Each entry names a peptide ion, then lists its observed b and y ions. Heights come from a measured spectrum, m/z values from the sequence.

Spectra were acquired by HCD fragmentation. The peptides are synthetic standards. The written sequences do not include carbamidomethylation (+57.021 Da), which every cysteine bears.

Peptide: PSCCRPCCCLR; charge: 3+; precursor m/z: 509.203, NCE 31
1) 175.12	0.030 <y(1)>
2) 185.09	0.030 <b(2)>
3) 511.23	0.020 <y(7)++>
4) 591.24	0.080 <y(8)++>
5) 671.26	0.300 <y(9)++>
6) 714.77	1.000 <y(10)++>
7) 865.35	0.050 <y(6)>

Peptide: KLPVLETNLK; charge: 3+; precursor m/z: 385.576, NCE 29
1) 147.11	0.400 <y(1)>
2) 242.19	0.210 <b(2)>
3) 260.20	0.280 <y(2)>
4) 339.24	0.200 <b(3)>
5) 374.24	0.190 <y(3)>
6) 438.31	0.740 <b(4)>
7) 457.27	0.030 <y(8)++>
8) 475.29	0.720 <y(4)>
9) 551.39	0.080 <b(5)>
10) 604.33	1.000 <y(5)>
11) 717.41	0.270 <y(6)>

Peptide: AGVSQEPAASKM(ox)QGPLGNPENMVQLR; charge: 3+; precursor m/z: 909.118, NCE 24
1) 493.76	0.091 <y(8)++>
2) 572.27	0.182 <b(6)>
3) 684.36	0.091 <y(12)++>
4) 776.90	0.045 <y(14)++>
5) 870.42	0.136 <b(18)++>
6) 957.98	0.091 <y(17)++>
7) 986.51	0.364 <y(8)>
8) 993.50	0.045 <y(18)++>
9) 1029.02	0.045 <y(19)++>
10) 1077.54	1.000 <y(20)++>
11) 1100.55	0.091 <y(9)>
12) 1142.06	0.136 <y(21)++>
13) 1157.57	0.136 <y(10)>
14) 1206.09	0.091 <y(22)++>
15) 1249.61	0.091 <y(23)++>

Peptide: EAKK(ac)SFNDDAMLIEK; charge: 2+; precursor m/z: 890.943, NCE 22
1) 147.11	0.110 <y(1)>
2) 276.16	0.370 <y(2)>
3) 329.18	0.120 <b(3)>
4) 389.24	0.410 <y(3)>
5) 499.29	0.360 <b(4)>
6) 586.32	0.100 <b(5)>
7) 704.40	0.150 <y(6)>
8) 790.90	0.900 <y(13)++>
9) 817.89	0.150 <b(14)++>
10) 819.43	0.120 <y(7)>
11) 826.42	0.690 <y(14)++>
12) 1195.57	0.190 <y(10)>
13) 1279.56	0.120 <b(11)>
14) 1282.60	1.000 <y(11)>
15) 1392.65	0.140 <b(12)>
16) 1452.70	0.470 <y(12)>
17) 1505.73	0.270 <b(13)>

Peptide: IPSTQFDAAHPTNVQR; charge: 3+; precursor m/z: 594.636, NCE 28
1) 175.12	0.056 <y(1)>
2) 211.14	0.167 <b(2)>
3) 298.18	0.028 <b(3)>
4) 357.70	0.333 <y(6)++>
5) 426.23	0.139 <y(7)++>
6) 497.26	0.167 <y(9)++>
7) 516.29	0.056 <y(4)>
8) 534.76	0.111 <b(10)++>
9) 554.78	0.139 <y(10)++>
10) 617.34	0.083 <y(5)>
11) 628.31	0.333 <y(11)++>
12) 692.34	0.194 <y(12)++>
13) 714.39	1.000 <y(6)>
14) 742.87	0.444 <y(13)++>
15) 786.38	0.944 <y(14)++>
16) 789.38	0.028 <b(7)>
17) 834.91	0.611 <y(15)++>
18) 851.45	0.139 <y(7)>
19) 922.49	0.056 <y(8)>
20) 931.45	0.056 <b(9)>
21) 1108.55	0.028 <y(10)>

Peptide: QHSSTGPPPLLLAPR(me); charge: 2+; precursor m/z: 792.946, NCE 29
1) 189.13	0.100 <y(1)>
2) 266.12	0.490 <b(2)>
3) 286.19	0.110 <y(2)>
4) 353.16	0.150 <b(3)>
5) 357.22	0.170 <y(3)>
6) 470.31	0.130 <y(4)>
7) 494.32	0.130 <y(9)++>
8) 541.24	0.040 <b(5)>
9) 583.39	0.040 <y(5)>
10) 598.26	0.160 <b(6)>
11) 728.92	0.210 <y(14)++>
12) 793.53	0.360 <y(7)>
13) 890.58	0.330 <y(8)>
14) 987.63	0.980 <y(9)>
15) 1044.66	1.000 <y(10)>
16) 1145.70	0.320 <y(11)>
17) 1232.74	0.330 <y(12)>
18) 1319.77	0.850 <y(13)>

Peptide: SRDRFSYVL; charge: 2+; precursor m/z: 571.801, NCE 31
1) 132.10	0.100 <y(1)>
2) 231.17	0.090 <y(2)>
3) 244.14	0.040 <b(2)>
4) 258.14	0.040 <b(4)++>
5) 331.67	0.020 <b(5)++>
6) 359.17	0.160 <b(3)>
7) 375.19	0.060 <b(6)++>
8) 456.72	0.150 <b(7)++>
9) 506.25	0.300 <b(8)++>
10) 515.27	1.000 <b(4)>
11) 528.29	0.020 <y(8)++>
12) 749.37	0.050 <b(6)>
13) 784.44	0.110 <y(6)>
14) 899.46	0.060 <y(7)>

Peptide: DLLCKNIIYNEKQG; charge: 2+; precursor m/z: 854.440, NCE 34
1) 204.10	0.310 <y(2)>
2) 229.12	1.000 <b(2)>
3) 332.19	0.540 <y(3)>
4) 342.20	0.480 <b(3)>
5) 429.23	0.030 <b(7)++>
6) 461.24	0.150 <y(4)>
7) 485.77	0.010 <b(8)++>
8) 502.23	0.160 <b(4)>
9) 567.30	0.020 <b(9)++>
10) 575.28	0.220 <y(5)>
11) 603.83	0.030 <y(10)++>
12) 630.33	0.140 <b(5)>
13) 683.84	0.070 <y(11)++>
14) 688.85	0.020 <b(11)++>
15) 738.34	0.330 <y(6)>
16) 740.38	0.070 <y(12)++>
17) 744.37	0.430 <b(6)>
18) 796.93	0.020 <y(13)++>
19) 816.92	0.090 <b(13)++>
20) 851.43	0.150 <y(7)>
21) 857.45	0.480 <b(7)>
22) 964.51	0.040 <y(8)>
23) 970.54	0.200 <b(8)>
24) 1078.55	0.090 <y(9)>
25) 1133.60	0.090 <b(9)>
26) 1206.65	0.090 <y(10)>
27) 1247.65	0.040 <b(10)>
28) 1366.68	0.050 <y(11)>
29) 1376.69	0.030 <b(11)>

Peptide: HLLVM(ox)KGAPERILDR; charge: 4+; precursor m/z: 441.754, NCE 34
1) 175.12	0.210 <y(1)>
2) 251.15	0.280 <b(2)>
3) 290.15	0.020 <y(2)>
4) 300.18	0.020 <y(7)+++>
5) 336.71	0.060 <y(5)++>
6) 364.23	0.190 <b(3)>
7) 385.56	0.030 <y(10)+++>
8) 398.23	0.010 <b(7)++>
9) 403.23	0.040 <y(3)>
10) 434.57	0.040 <y(11)+++>
11) 449.76	0.230 <y(7)++>
12) 463.30	0.200 <b(4)>
13) 467.59	0.030 <y(12)+++>
14) 485.28	0.120 <y(8)++>
15) 505.29	0.040 <y(13)+++>
16) 513.79	1.000 <y(9)++>
17) 516.31	0.040 <y(4)>
18) 542.98	0.020 <y(14)+++>
19) 577.84	0.250 <y(10)++>
20) 610.34	0.030 <b(5)>
21) 651.35	0.030 <y(11)++>
22) 700.89	0.020 <y(12)++>

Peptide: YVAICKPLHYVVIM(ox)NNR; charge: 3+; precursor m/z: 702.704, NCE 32
1) 175.12	0.100 <y(1)>
2) 263.14	1.000 <b(2)>
3) 332.17	0.010 <y(5)++>
4) 334.18	0.580 <b(3)>
5) 403.20	0.070 <y(3)>
6) 447.26	0.030 <b(4)>
7) 541.79	0.140 <b(9)++>
8) 550.24	0.130 <y(4)>
9) 581.30	0.130 <y(9)++>
10) 623.33	0.070 <b(10)++>
11) 637.84	0.010 <y(10)++>
12) 663.32	0.250 <y(5)>
13) 672.86	0.040 <b(11)++>
14) 686.36	0.220 <y(11)++>
15) 722.39	0.030 <b(12)++>
16) 735.39	0.010 <b(6)>
17) 750.41	0.180 <y(12)++>
18) 762.39	0.360 <y(6)>
19) 830.43	0.330 <y(13)++>
20) 861.46	0.300 <y(7)>
21) 886.97	0.180 <y(14)++>
22) 922.49	0.620 <y(15)++>
23) 945.52	0.020 <b(8)>
24) 972.02	0.060 <y(16)++>
25) 1024.52	0.290 <y(8)>
26) 1082.58	0.110 <b(9)>
27) 1161.58	0.110 <y(9)>
28) 1274.67	0.030 <y(10)>
29) 1371.72	0.260 <y(11)>
30) 1499.82	0.010 <y(12)>

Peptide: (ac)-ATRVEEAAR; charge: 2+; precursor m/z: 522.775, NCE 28
1) 175.12	1.000 <y(1)>
2) 215.10	0.060 <b(2)>
3) 246.16	0.090 <y(2)>
4) 300.16	0.090 <b(5)++>
5) 317.19	0.800 <y(3)>
6) 371.20	0.240 <b(3)>
7) 400.20	0.120 <b(7)++>
8) 415.73	0.130 <y(7)++>
9) 446.24	0.510 <y(4)>
10) 466.25	0.150 <y(8)++>
11) 575.28	0.690 <y(5)>
12) 599.31	0.430 <b(5)>
13) 674.35	0.770 <y(6)>
14) 728.36	0.910 <b(6)>
15) 799.39	0.570 <b(7)>
16) 870.43	0.780 <b(8)>

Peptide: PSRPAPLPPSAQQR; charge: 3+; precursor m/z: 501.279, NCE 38
1) 175.12	0.070 <y(1)>
2) 185.09	0.030 <b(2)>
3) 219.63	0.040 <b(4)++>
4) 255.15	0.090 <b(5)++>
5) 303.18	0.020 <y(2)>
6) 303.67	0.230 <b(6)++>
7) 341.19	0.100 <b(3)>
8) 343.68	0.230 <y(6)++>
9) 360.21	0.020 <b(7)++>
10) 392.21	0.270 <y(7)++>
11) 408.74	0.020 <b(8)++>
12) 431.24	0.030 <y(3)>
13) 438.25	0.050 <b(4)>
14) 502.27	0.080 <y(4)>
15) 509.28	0.440 <b(5)>
16) 589.31	0.240 <y(5)>
17) 606.34	0.050 <b(6)>
18) 686.36	1.000 <y(6)>
19) 702.89	0.010 <y(13)++>
20) 719.42	0.500 <b(7)>
21) 783.41	0.320 <y(7)>